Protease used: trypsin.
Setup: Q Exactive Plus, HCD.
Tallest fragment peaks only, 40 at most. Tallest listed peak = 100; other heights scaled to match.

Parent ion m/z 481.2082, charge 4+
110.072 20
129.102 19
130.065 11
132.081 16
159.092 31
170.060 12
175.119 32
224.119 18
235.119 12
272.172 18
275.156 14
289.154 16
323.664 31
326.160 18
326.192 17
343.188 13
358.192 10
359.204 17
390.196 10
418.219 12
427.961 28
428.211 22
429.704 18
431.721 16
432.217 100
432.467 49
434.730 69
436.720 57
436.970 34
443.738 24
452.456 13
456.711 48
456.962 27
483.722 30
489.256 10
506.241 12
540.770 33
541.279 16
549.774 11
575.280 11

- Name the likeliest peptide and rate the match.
  WRPHS[+79.9663]PDGPRS[+79.9663]AGWR - high, 99%

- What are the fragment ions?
  immonium H at 110.072, immonium W at 159.092, y1 at 175.119, b4^2 at 289.154, b5-H3PO4^2 at 323.664, b2-NH3 at 326.160, b2 at 343.188, y3 at 418.219, b7-H3PO4^2 at 429.704, y8-H3PO4^2 at 434.730, precursor-H3PO4^4 at 456.711, precursor-H3PO4^4 iso1 at 456.962, y8^2 at 483.722, y4 at 489.256, y10-H3PO4^2 at 540.770

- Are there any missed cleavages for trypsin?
  Total missed: 1 (after R10).

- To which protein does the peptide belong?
  GRB10-interacting GYF protein 2 (GIGYF2, Q6Y7W6), residues 232 to 246.

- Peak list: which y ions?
  y1, y3, y4 and y8.

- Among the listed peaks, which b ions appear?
  b2 and b4.